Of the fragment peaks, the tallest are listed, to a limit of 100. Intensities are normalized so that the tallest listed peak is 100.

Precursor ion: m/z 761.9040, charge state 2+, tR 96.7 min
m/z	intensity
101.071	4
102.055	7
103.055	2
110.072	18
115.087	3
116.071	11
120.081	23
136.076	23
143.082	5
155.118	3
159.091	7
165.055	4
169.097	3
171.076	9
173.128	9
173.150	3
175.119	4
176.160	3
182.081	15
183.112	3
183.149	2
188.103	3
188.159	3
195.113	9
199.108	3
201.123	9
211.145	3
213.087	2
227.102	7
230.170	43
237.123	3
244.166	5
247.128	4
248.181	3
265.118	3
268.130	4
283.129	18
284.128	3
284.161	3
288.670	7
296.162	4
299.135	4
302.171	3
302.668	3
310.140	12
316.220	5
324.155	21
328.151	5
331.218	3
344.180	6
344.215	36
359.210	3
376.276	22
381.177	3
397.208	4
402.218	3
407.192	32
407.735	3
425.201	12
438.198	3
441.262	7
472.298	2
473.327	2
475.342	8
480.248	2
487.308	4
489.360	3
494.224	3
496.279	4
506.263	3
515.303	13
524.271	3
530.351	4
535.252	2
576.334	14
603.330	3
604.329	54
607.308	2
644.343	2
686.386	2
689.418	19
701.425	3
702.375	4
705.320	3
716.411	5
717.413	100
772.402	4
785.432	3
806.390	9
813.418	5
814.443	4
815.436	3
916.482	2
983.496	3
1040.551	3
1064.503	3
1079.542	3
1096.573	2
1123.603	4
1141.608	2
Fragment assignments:
102.055 immonium E
136.076 immonium Y
182.081 y1
230.170 cleaved tag
265.118 y2-H2O
283.129 y2
284.161 internal TVT-H2O
302.171 internal TVT
310.140 internal PET-H2O
316.220 a1
324.155 internal PPE
328.151 internal PET
344.215 b1
425.201 internal PPET
441.262 b2
524.271 internal PPETV
576.334 a3
604.329 b3
689.418 a4
717.413 b4
806.390 y7
1040.551 b7
1123.603 b8-H2O
1141.608 b8
Putative peptide: (tmt)-NPYLPPETVTY
P(correct): 99%
PTMs: a TMT 6/10/11-plex tag on the N-terminus | Molecular formula: C69[13C]4H108N13[15N]O21 | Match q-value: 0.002 | Cleavage: one end was not made by the enzyme

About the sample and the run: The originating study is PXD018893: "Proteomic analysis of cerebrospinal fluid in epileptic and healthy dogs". Organism: Canis lupus familiaris. The sample: material: cerebrospinal fluid. Digest: trypsin. Recorded on Q Exactive Plus.